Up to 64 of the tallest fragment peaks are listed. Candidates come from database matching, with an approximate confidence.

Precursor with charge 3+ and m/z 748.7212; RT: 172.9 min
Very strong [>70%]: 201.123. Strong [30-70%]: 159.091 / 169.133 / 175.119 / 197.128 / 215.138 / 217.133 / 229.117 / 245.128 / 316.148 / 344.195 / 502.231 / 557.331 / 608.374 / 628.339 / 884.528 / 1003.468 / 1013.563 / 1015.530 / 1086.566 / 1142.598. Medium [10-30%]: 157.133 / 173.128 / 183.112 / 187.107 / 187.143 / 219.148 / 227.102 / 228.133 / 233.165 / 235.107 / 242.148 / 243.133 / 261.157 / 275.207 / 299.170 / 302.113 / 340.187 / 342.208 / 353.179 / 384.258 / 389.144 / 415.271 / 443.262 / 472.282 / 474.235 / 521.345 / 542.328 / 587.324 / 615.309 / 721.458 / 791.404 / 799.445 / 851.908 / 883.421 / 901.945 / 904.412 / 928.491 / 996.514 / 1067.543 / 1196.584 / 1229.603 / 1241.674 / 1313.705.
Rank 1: VPFVVGSSDDVEEYLSFVKK (99%)
Mods: none; Formula: C104H158N22O33; Precursor mass error: +2.5 ppm; Share of listed intensity explained: 31%; Backbone bonds with an ion: 12 of 19; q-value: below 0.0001; Observed mass: 2243.142 Da; Residues the ladder does not order: V1-P2, G6-D10, F17-V18
Labelled peaks: {"a2": 169.13, "b2": 197.13, "y2": 275.21, "b3": 344.20, "a4": 415.27, "b4": 443.26, "y4": 521.35, "b5": 542.33, "y5": 608.37, "y6": 721.46, "y15²⁺": 851.91, "y7": 884.53, "b10": 1003.47, "y8": 1013.56, "y9": 1142.60, "y10": 1241.67}

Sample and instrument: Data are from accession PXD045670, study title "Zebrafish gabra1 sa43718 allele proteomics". The sample analysed here came from Danio rerio. Conditions of this sample: material: whole brain homogenate. Digested with trypsin. Measured on Q Exactive.